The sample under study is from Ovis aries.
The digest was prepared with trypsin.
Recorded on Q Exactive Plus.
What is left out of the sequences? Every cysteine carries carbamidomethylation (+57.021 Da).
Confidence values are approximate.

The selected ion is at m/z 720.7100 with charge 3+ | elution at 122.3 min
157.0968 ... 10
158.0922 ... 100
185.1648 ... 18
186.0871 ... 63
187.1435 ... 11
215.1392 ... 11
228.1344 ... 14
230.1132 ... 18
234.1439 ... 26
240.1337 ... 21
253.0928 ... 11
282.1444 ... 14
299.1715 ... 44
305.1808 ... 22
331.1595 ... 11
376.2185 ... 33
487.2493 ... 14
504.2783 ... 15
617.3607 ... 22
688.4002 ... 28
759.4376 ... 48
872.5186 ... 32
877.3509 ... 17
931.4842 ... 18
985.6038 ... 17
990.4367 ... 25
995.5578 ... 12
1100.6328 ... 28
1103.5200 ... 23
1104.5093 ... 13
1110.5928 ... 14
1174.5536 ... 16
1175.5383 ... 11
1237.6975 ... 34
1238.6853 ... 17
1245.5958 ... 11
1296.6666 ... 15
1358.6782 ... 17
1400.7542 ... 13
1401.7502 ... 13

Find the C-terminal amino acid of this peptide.
K, that is, lysine.

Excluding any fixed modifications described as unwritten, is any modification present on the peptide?
Modifications to report: none.

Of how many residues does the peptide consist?
Length: 20 residues.

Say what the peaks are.
234.1439 -> y2; 305.1808 -> y3; 376.2185 -> y4; 504.2783 -> y5; 617.3607 -> y6; 688.4002 -> y7; 759.4376 -> y8; 872.5186 -> y9; 985.6038 -> y10; 1100.6328 -> y11; 1237.6975 -> y12; 1400.7542 -> y13; 931.4842 -> y17++; 186.0871 -> b2; 299.1715 -> b3; 487.2493 -> y5-NH3; 282.1444 -> b3-NH3; 158.0922 -> a2; 187.1435 -> internal-LT-CO; 215.1392 -> internal-LT; 230.1132 -> internal-TQ; 253.0928 -> internal-HD; 331.1595 -> internal-TTQ; 1401.7502 -> y13 13C

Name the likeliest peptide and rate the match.
NALTTQMYHDIIAALQAASK (prob. 99%)

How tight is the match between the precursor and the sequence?
Computed m/z 720.7088, giving +1.7 ppm error.

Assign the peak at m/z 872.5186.
m/z: 872.5186 | Ion: y9 | Description: the last 9 residues (IAALQAASK), charge 1+

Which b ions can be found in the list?
b2 and b3.